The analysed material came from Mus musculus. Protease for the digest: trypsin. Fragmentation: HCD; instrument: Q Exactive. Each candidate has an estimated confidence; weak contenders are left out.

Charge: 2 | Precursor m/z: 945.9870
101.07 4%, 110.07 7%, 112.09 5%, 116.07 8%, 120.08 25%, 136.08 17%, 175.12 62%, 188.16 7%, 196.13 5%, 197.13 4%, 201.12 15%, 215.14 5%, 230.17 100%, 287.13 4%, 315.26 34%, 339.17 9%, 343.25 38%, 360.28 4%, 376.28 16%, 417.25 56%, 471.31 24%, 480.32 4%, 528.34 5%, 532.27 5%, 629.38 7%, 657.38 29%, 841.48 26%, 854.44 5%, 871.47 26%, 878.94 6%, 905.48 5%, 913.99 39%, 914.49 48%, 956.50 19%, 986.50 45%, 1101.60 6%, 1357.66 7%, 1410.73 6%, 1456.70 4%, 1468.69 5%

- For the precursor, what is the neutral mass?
  (m/z − 1.00728) × 2 = 1889.959 Da.

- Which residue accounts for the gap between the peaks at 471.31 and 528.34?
  The distance between the peaks is 57.03, which fits the residue mass of glycine (G), 57.02.

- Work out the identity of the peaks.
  {"175.12": "y1", "417.25": "y3", "532.27": "y4", "905.48": "y7", "343.25": "b1", "471.31": "b2", "528.34": "b3", "657.38": "b4", "871.47": "b6", "986.50": "b7", "287.13": "y2-NH3", "841.48": "y7-CH4SO", "956.50": "y8-CH4SO", "854.44": "b6-NH3", "1410.73": "b11-CH4SO", "315.26": "a1", "629.38": "a4", "913.99": "prec-CH4SO^2", "101.07": "Q immonium", "112.09": "R-NH3 immonium", "230.17": "tag ion", "914.49": "prec-CH4SO^2 M+1"}

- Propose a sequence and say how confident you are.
  (tmt)-LQGEVDDLM(ox)LDLER (prob. 99%)

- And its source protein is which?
  Myosin, heavy polypeptide 13, skeletal muscle (Myh13, B1AR69), residues 1425 to 1438.

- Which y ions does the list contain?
  y1, y3, y4 and y7.

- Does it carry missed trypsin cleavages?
  The peptide contains none.